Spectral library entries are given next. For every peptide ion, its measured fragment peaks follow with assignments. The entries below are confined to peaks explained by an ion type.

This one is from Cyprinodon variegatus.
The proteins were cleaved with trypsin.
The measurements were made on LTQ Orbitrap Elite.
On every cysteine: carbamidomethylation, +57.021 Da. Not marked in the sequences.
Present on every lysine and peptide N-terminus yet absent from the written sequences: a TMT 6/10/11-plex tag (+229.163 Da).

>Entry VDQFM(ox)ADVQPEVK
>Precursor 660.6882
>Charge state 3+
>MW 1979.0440
m/z Int. annotation
101.071 8 imm Q
120.081 33 imm F
187.072 3 int(AD)
191.085 3 int(M(ox)A-CO)
199.107 8 int(PE-CO)
219.080 5 int(M(ox)A)
227.102 10 int(PE)
230.170 48 whole tag
301.244 8 a1
329.239 5 b1
334.105 5 int(M(ox)AD)
376.276 40 y1
444.266 25 b2
475.344 40 y2
544.328 10 a3
572.324 89 b3
586.374 7 y3-H2O
604.386 30 y3
691.396 33 a4
701.439 100 y4
702.362 5 b4-NH3
719.392 81 b4
802.424 7 b5-CH4SO
811.485 14 y5-H2O
812.472 14 y5-NH3
829.495 4 y5
866.421 6 b5
988.488 54 b7-CH4SO
1052.490 20 b7
1151.552 8 b8
END
Certainty: confident

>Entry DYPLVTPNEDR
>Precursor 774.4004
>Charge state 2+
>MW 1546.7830
m/z Int. annotation
112.087 3 imm R-NH3
136.076 8 imm Y
158.093 8 y1-NH3
175.119 46 y1
230.170 32 whole tag
273.120 8 y2-NH3
290.146 14 y2
310.214 7 int(PLV)
314.209 3 int(LVT)
341.145 11 int(PNE)
345.198 100 b1
374.210 4 int(YPL)
456.173 11 int(PNED)
480.266 25 a2
508.261 42 b2
516.206 8 y4-NH3
605.314 17 b3
613.256 20 y5-NH3
630.286 16 y5
690.403 16 a4
718.398 39 b4
731.333 10 y6
789.470 6 a5
817.466 15 b5
830.402 10 y7
1022.535 4 y9-H2O
1040.538 37 y9
1203.604 39 y10
END
Certainty: confident

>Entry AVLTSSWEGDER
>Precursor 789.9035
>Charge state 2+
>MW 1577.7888
m/z Int. annotation
102.055 6 imm E
112.087 4 imm R-NH3
158.093 5 y1-NH3
175.119 46 y1
230.170 79 whole tag
273.212 34 a1
286.151 5 y2-H2O
287.135 8 y2-NH3
301.208 54 b1
302.098 5 int(EGD)
304.162 100 y2
372.282 18 a2
400.275 35 b2
402.162 7 y3-NH3
419.189 4 y3
476.211 17 y4
513.360 28 b3
605.254 5 y5
614.408 12 b4
673.443 3 a5
683.430 5 b5-H2O
701.438 9 b5
770.456 6 b6-H2O
878.364 4 y7
948.373 3 y8-NH3
965.391 9 y8
1066.440 15 y9
1179.517 19 y10
1278.588 10 y11
1578.788 19 parent
END
Certainty: confident

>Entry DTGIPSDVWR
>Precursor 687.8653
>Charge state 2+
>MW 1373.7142
m/z Int. annotation
159.092 21 imm W
175.119 28 y1
230.170 100 whole tag
282.108 7 int(PSD-H2O)
300.119 19 int(PSD)
344.172 14 y2-NH3
345.197 14 b1
361.198 7 y2
399.188 13 int(PSDV)
418.251 2 a2
446.245 5 b2
460.267 29 y3
475.269 3 a3
503.266 30 b3
588.355 24 a4
616.350 33 b4
742.347 9 y6-NH3
759.378 18 y6
872.462 3 y7
915.465 28 b7
929.480 8 y8
1014.523 4 b8
1030.532 23 y9
END
Certainty: confident